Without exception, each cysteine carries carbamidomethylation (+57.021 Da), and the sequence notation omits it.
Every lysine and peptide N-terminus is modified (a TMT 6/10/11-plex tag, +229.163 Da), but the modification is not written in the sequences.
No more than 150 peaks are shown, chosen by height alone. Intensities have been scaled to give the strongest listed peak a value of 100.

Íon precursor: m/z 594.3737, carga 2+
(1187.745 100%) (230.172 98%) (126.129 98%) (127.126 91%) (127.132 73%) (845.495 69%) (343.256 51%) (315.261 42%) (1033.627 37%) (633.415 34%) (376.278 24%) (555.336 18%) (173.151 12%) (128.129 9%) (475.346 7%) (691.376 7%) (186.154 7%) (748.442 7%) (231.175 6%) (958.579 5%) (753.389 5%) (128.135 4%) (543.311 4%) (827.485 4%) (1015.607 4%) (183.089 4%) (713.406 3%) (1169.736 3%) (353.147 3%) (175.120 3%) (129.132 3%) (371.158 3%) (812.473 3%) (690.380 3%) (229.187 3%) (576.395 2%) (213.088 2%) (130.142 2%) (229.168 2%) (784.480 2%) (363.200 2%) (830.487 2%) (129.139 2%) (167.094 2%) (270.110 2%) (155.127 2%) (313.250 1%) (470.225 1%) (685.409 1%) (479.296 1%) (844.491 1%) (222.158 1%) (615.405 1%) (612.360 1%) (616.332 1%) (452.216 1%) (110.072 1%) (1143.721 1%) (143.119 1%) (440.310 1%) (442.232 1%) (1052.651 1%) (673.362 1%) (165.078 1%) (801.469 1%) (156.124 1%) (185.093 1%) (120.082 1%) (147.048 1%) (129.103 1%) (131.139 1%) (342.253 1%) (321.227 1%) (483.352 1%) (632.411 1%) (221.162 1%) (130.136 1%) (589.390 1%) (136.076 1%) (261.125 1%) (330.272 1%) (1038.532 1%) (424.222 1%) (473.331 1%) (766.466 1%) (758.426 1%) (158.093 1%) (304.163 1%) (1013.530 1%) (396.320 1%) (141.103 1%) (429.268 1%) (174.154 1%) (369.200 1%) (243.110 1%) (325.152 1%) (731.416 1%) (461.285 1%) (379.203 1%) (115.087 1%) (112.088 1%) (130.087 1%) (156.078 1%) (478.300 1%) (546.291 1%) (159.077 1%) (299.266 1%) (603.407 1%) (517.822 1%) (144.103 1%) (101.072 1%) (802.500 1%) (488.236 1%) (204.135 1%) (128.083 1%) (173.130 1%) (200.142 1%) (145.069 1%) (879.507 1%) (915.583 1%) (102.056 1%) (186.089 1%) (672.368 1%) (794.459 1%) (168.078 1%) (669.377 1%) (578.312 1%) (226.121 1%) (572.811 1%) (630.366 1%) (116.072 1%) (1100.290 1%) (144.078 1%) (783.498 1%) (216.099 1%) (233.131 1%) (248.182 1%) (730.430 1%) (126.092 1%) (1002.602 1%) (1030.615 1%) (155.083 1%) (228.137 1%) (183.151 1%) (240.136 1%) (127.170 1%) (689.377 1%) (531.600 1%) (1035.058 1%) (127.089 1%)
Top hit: LPDGTVK (very strong)
Chemical formula: C48[13C]8H96N10[15N]2O15 | Calculated monoisotopic mass: 1186.7327 Da | Precursor mass error: +0.1 ppm | Backbone bonds with an ion: 6 of 6 | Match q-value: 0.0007 | Protein match: Lon protease (lon, Q0KBK2) | Location: 87-93 | Protein's organism: Cupriavidus necator | Measured neutral mass: 1186.733 Da | Residues the ladder does not order: none
Peak annotations:
1187.745: p+
230.172: intact tag
126.129: reporter
127.126: reporter
127.132: reporter
845.495: y6+
343.256: b1+
315.261: a1+
633.415: y4+
376.278: y1+
555.336: b3+
128.129: reporter
475.346: y2+
748.442: y5+
231.175: intact tag isotope
128.135: reporter
827.485: y6-H2O+
713.406: b5+
129.132: reporter
371.158: internal PDGT
812.473: b6+
576.395: y3+
213.088: internal PD
130.142: reporter
784.480: a6+
129.139: reporter
270.110: internal PDG
470.225: internal PDGTV
685.409: a5+
615.405: y4-H2O+
612.360: b4+
440.310: b2+
185.093: internal PD-CO
131.139: reporter
130.136: reporter
731.416: y5-NH3+
159.077: internal GT
794.459: b6-H2O+
730.430: y5-H2O+

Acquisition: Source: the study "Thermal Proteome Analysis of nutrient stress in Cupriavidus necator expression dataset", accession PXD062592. The sample under study is from Cupriavidus necator H16. Recorded for this sample: strain: H16; material: cells. The sample was digested using trypsin. The experiment used Q Exactive as its mass spectrometer. Fragment peaks have been charge-reduced to 1+ wherever their charge could be determined.